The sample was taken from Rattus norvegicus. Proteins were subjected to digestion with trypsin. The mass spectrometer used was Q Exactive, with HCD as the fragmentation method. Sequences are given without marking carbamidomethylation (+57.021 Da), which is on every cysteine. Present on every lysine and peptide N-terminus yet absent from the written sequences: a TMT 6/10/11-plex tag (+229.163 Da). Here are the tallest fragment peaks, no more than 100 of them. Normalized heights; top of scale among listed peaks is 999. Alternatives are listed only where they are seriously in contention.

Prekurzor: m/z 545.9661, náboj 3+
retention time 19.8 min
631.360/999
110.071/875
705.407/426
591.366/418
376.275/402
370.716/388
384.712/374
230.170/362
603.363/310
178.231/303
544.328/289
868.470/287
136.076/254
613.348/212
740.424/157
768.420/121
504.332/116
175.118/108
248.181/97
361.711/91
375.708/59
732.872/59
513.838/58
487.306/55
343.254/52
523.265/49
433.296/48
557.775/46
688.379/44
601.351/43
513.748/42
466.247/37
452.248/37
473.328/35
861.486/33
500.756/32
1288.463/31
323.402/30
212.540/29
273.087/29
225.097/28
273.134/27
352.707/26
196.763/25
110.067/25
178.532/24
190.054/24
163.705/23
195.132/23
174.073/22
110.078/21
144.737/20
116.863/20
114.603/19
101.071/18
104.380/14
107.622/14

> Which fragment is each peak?
y1 +K at 376.275 | y2 +Q at 504.332 | y3 +S at 591.366 | y4 +N at 705.407 | y5 +Y at 868.470 | b1 +L at 343.254 | b3 +SG at 487.306 | b4 +G at 544.328 | b5 +S at 631.360 | b6 +H at 768.420 | b6++ at 384.712 | b7++ +Y at 466.247 | b8++ +N at 523.265 | y4-NH3 at 688.379 | b5-H2O at 613.348 | b6-H2O++ at 375.708 | b9-H2O++ at 557.775 | a5 at 603.363 | a6 at 740.424 | int SH at 225.097 | Imm-Q at 101.071 | Imm-H at 110.071 | Imm-Y at 136.076 | cleaved tag at 230.170

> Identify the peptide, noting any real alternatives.
LSGGSHYNSQK [confident]

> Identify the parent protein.
Family with sequence similarity 76, member A (Fam76a, D3ZEU8), residues 175 to 185.

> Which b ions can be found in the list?
b1, b3, b4, b5, b6, b7 and b8.

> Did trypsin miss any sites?
Missed cleavages: none.

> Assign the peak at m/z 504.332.
The signal at m/z 504.332 corresponds to y2, namely the last 2 residues (QK), charge 1+.